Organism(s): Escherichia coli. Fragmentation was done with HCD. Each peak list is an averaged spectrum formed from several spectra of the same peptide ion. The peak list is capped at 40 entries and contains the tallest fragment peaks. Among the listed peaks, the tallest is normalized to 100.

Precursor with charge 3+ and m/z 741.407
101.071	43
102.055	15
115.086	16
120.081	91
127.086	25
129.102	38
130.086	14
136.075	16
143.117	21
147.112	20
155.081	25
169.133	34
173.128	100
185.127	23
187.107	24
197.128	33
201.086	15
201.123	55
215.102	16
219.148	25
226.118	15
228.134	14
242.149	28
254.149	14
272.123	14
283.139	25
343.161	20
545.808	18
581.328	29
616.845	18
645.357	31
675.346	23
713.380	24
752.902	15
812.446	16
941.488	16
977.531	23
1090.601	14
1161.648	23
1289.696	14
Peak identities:
185.13,y1 +R(+10.01)
242.15,y2 +G
713.38,y7
812.45,y8 +V
941.49,y9 +E
219.15,a2
228.13,GIG internal
283.14,PQG internal
101.07,imm. Q
102.06,imm. E
120.08,imm. F
Interpretation: FVVDPQGIIQAIEVTAEGIGR(+10.01) (very likely, 90%)
Backbone bonds with an ion: 5 of 20
Source protein: Alkyl hydroperoxide reductase C (ahpC, P0AE08)
Residues: 123-143
Order not shown by the fragments: F1-I12, T15-I19